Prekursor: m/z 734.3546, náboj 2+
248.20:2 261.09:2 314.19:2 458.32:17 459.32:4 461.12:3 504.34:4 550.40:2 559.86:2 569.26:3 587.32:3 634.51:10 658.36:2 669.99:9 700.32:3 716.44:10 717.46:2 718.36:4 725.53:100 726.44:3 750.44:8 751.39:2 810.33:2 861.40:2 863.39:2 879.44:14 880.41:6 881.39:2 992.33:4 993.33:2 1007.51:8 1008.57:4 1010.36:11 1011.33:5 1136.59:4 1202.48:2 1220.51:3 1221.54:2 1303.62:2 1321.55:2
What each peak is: y2 at 248.20 | b3-18 at 314.19 | y4 at 458.32 | y4 iso1 at 459.32 | b4 at 461.12 | y8^2 at 504.34 | y5 at 587.32 | y10^2 at 634.51 | y11^2 at 669.99 | b6-18 at 700.32 | b6 at 718.36 | precursor-18^2 at 725.53 | y6 at 750.44 | y6 iso1 at 751.39 | y7-18 at 861.40 | b7-18 at 863.39 | y7 at 879.44 | y7 iso1 at 880.41 | b7 at 881.39 | b8-18 at 992.33 | y8 at 1007.51 | y8 iso1 at 1008.57 | b8 at 1010.36 | b8 iso1 at 1011.33 | y9 at 1136.59 | b10-18 at 1202.48 | b10 at 1220.51 | b10 iso1 at 1221.54 | b11-18 at 1303.62
Potential peptides:
- EAMEKEYEPLTK | 99%
Mods: none
Molecular formula: C64H102N14O23S
Monoisotopic mass: 1466.6963 Da
Precursor error: -1.1 ppm
Share of listed intensity explained: 89%
Observed mass: 1466.695 Da
Residues the ladder does not order: P9-L10, T11-K12

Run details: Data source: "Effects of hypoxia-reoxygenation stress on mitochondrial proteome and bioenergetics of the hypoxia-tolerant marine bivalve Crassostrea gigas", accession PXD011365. The sample originates from Magallana gigas. The proteins had been digested by trypsin. Fragments were measured at unit resolution, so match them within 0.5 m/z.